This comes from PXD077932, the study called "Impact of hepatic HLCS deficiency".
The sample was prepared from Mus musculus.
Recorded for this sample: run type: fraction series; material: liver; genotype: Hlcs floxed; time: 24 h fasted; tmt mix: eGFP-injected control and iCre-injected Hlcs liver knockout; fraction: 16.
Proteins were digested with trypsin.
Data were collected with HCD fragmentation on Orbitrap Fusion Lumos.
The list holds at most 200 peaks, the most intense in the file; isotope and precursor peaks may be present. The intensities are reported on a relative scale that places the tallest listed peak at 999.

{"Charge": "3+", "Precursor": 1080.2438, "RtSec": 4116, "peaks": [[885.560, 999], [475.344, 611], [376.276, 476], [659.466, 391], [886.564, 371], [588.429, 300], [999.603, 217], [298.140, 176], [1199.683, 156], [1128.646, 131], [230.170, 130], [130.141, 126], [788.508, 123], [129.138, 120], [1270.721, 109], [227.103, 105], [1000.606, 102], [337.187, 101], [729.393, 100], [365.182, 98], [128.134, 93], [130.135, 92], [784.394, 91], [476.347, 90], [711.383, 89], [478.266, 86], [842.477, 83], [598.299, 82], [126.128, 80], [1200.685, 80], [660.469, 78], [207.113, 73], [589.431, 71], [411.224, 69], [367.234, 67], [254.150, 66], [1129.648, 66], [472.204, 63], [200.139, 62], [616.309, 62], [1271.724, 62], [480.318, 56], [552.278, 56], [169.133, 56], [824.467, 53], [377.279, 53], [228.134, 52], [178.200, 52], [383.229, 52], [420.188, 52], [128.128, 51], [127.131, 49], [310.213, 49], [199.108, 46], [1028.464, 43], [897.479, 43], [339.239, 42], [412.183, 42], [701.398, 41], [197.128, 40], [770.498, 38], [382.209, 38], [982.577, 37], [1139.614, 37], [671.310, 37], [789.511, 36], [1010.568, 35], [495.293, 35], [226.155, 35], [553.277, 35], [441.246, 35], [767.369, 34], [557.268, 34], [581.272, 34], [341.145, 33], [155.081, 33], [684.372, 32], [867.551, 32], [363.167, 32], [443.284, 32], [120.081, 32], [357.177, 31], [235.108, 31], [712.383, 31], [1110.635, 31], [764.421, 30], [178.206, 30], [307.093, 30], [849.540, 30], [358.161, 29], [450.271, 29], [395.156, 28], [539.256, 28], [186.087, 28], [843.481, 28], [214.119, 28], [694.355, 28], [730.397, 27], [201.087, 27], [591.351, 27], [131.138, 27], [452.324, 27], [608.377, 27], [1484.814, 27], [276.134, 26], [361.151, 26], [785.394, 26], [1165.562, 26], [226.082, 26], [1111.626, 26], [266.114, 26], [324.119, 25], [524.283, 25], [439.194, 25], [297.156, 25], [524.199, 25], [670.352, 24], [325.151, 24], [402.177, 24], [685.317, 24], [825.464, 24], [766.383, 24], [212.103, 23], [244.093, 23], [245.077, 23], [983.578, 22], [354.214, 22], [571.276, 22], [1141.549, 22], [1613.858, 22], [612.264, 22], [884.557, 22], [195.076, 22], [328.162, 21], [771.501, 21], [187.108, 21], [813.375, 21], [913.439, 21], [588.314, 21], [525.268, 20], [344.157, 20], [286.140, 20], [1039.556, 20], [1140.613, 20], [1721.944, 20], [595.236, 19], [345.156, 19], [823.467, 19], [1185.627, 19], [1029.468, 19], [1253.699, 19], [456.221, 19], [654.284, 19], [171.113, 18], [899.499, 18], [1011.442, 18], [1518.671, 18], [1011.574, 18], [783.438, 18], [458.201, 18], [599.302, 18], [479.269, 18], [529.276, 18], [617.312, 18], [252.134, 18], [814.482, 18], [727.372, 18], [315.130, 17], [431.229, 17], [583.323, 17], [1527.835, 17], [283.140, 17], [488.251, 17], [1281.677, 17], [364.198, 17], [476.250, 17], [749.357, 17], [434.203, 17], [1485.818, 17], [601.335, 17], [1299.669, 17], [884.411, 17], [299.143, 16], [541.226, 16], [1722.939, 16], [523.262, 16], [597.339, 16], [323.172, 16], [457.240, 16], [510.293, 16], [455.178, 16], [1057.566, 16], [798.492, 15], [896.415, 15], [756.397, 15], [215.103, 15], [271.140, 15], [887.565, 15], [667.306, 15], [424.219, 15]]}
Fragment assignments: [(376.276, "y1 +K[TMT6plex]"), (475.344, "y2 +V"), (588.429, "y3 +I"), (659.466, "y4 +A"), (788.508, "y5 +E"), (885.560, "y6 +P"), (443.284, "y6^2"), (999.603, "y7 +N"), (1128.646, "y8 +E"), (1199.683, "y9 +A"), (1270.721, "y10 +A"), (1484.814, "y12 +DV"), (1613.858, "y13 +E"), (235.108, "b2 +SF"), (363.167, "b3 +Q"), (420.188, "b4 +G"), (616.309, "b6 +PV"), (729.393, "b7 +L"), (842.477, "b8 +I"), (899.499, "b9 +G"), (1057.566, "b11 +SA"), (1185.627, "b12 +Q"), (1299.669, "b14 +GG"), (770.498, "y5-H2O"), (867.551, "y6-H2O"), (982.577, "y7-NH3"), (1110.635, "y8-H2O"), (1253.699, "y10-NH3"), (345.156, "b3-H2O"), (402.177, "b4-H2O"), (598.299, "b6-H2O"), (711.383, "b7-H2O"), (824.467, "b8-H2O"), (1039.556, "b11-H2O"), (207.113, "a2"), (588.314, "a6"), (701.398, "a7"), (814.482, "a8"), (155.081, "internal GP"), (169.133, "internal PV-CO"), (171.113, "internal IG"), (186.087, "internal QG"), (187.108, "internal DV-CO"), (197.128, "internal PV"), (199.108, "internal PE-CO"), (200.139, "internal NI-CO"), (201.087, "internal AE"), (212.103, "internal NP"), (214.119, "internal VN"), (215.103, "internal DV"), (226.082, "internal EN-H2O"), (227.103, "internal PE"), (228.134, "internal NI"), (244.093, "internal EN"), (245.077, "internal ED"), (254.150, "internal GPV"), (271.140, "internal GVN"), (276.134, "internal FQ"), (283.140, "internal QGP"), (286.140, "internal DVA"), (298.140, "internal PEA"), (310.213, "internal PVL"), (315.130, "internal AEN"), (328.162, "internal GGVN"), (341.145, "internal ENP"), (344.157, "internal GSAQ"), (357.177, "internal NIE"), (358.161, "internal IED"), (367.234, "internal GPVL"), (382.209, "internal QGPV"), (411.224, "internal PEAI"), (412.183, "internal AENP"), (472.204, "internal NIED"), (480.318, "internal PVLIG"), (510.293, "internal PEAIV"), (120.081, "imm F"), (230.170, "intact tag"), (126.128, "reporter ion"), (127.131, "reporter ion"), (128.128, "reporter ion"), (128.134, "reporter ion"), (129.138, "reporter ion"), (130.135, "reporter ion"), (130.141, "reporter ion"), (131.138, "reporter ion"), (299.143, "internal PEA M+1"), (377.279, "y1 M+1"), (476.347, "y2 M+1"), (589.431, "y3 M+1"), (599.302, "b6-H2O M+1"), (617.312, "b6 M+1"), (660.469, "y4 M+1"), (712.383, "b7-H2O M+1"), (730.397, "b7 M+1"), (771.501, "y5-H2O M+1"), (789.511, "y5 M+1"), (825.464, "b8-H2O M+1"), (843.481, "b8 M+1"), (886.564, "y6 M+1"), (887.565, "y6 M+2"), (983.578, "y7-NH3 M+1"), (1000.606, "y7 M+1"), (1129.648, "y8 M+1"), (1200.685, "y9 M+1"), (1271.724, "y10 M+1"), (1485.818, "y12 M+1")]
Peptide call: SFQGPVLIGSAQGGVNIEDVAAENPEAIVK[TMT6plex] (0.99)
Elemental formula: C140[13C]4H233N36[15N]O47 | Calculated monoisotopic mass: 3237.7084 Da | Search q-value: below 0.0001 | Species: Mus musculus | Precursor neutral mass: 3237.710 Da | Residues whose order the peaks leave open: S1-F2, P5-V6, S10-A11, V15-I17, D19-V20